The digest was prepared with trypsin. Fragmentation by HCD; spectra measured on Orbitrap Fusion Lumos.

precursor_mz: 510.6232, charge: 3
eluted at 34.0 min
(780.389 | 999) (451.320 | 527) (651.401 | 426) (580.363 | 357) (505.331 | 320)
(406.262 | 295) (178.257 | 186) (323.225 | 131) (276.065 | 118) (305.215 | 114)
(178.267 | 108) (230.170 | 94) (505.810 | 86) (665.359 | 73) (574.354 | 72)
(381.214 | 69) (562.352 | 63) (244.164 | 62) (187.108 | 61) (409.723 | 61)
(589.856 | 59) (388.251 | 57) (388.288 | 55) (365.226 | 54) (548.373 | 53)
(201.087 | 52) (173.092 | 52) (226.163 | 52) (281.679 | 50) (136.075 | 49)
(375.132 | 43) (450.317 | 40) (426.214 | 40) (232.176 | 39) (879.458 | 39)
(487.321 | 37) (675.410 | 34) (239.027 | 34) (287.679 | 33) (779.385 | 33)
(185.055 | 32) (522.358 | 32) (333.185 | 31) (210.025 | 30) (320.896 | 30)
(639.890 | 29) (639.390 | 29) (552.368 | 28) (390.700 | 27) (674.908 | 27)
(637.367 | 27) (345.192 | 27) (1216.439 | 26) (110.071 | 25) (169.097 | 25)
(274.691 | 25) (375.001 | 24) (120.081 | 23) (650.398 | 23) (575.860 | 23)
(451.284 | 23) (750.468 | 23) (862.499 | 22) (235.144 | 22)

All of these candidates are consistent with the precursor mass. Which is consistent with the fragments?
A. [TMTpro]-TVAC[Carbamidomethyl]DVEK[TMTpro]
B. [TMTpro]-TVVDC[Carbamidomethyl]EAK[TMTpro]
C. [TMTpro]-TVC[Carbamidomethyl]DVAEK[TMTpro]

[TMTpro]-TVC[Carbamidomethyl]DVAEK[TMTpro], listed as C. Matched b and y ions by option: 5 for A, 7 for B and 10 for C.

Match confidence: 0.99
Annotated peaks:
mz,ion
173.092,internal AE-28
201.087,internal AE
226.163,y1(2+)
276.065,internal C[Carbamidomethyl]D
281.679,y2-18(2+)
305.215,cleaved tag
375.132,internal VC[Carbamidomethyl]D
406.262,b1
451.320,y1
487.321,b2-18
505.331,b2
562.352,y2-18
580.363,y2
637.367,a3
651.401,y3
665.359,b3
750.468,y4
780.389,b4
879.458,b5